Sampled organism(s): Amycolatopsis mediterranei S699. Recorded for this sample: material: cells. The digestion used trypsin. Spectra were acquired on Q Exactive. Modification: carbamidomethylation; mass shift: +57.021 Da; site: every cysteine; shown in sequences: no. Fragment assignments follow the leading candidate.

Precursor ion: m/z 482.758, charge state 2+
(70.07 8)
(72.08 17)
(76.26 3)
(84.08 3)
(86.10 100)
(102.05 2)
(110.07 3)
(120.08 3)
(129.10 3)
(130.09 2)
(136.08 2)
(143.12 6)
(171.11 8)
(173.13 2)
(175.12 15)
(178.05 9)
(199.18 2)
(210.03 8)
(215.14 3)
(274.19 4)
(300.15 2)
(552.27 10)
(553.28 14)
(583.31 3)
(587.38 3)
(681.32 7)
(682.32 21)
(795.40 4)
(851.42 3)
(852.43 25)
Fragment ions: 175.12 = y1, 552.27 = y4, 681.32 = y5, 851.42 = y7, 171.11 = b2, 143.12 = a2, 300.15 = internal-GIE, 72.08 = immonium V, 86.10 = immonium L/I, 102.05 = immonium E, 136.08 = immonium Y
Matches:
1) IGIEYVDR 0.99
Mods: none
Molecular formula: C43H69N11O14
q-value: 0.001
Protein match: DUF885 domain-containing protein (RAM_15115, A0A9R0NVR3)
Precursor neutral mass: 963.501 Da
Residues the ladder does not order: Y5-D7